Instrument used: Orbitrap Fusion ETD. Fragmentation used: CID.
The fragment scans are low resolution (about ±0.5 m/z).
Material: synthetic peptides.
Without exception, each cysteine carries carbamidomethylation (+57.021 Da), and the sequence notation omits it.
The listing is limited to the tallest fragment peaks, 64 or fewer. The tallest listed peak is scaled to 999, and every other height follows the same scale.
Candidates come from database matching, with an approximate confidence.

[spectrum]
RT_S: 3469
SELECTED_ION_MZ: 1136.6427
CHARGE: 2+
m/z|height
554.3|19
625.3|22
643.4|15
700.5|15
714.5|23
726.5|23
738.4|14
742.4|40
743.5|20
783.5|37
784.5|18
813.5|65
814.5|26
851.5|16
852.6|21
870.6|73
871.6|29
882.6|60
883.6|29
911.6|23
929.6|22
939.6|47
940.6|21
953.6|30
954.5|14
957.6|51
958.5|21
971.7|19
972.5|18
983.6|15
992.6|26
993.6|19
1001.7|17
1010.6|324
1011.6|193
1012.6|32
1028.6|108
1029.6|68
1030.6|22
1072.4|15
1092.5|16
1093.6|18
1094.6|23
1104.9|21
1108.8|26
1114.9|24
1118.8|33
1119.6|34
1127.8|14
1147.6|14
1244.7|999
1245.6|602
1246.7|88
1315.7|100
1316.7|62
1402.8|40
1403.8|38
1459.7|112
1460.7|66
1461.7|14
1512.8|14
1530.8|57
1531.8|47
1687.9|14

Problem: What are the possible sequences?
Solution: LVFLLGVAGSAPPAQLLAYESR
Probability: 0.99

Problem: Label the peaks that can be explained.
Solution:
y4: 554.3
b6: 643.4
a7: 714.5
y6: 738.4
b7: 742.4
b7 M+1: 743.5
b8: 813.5
b8 M+1: 814.5
y7: 851.5
b9-H2O: 852.6
b9: 870.6
b9 M+1: 871.6
a10: 929.6
b10-H2O: 939.6
b10: 957.6
b10 M+1: 958.5
b11-H2O: 1010.6
b11-H2O M+1: 1011.6
b11: 1028.6
b11 M+1: 1029.6
y10: 1147.6
y11: 1244.7
y11 M+1: 1245.6
y12: 1315.7
y12 M+1: 1316.7
y13: 1402.8
y14: 1459.7
y14 M+1: 1460.7
y15-H2O: 1512.8
y15: 1530.8
y15 M+1: 1531.8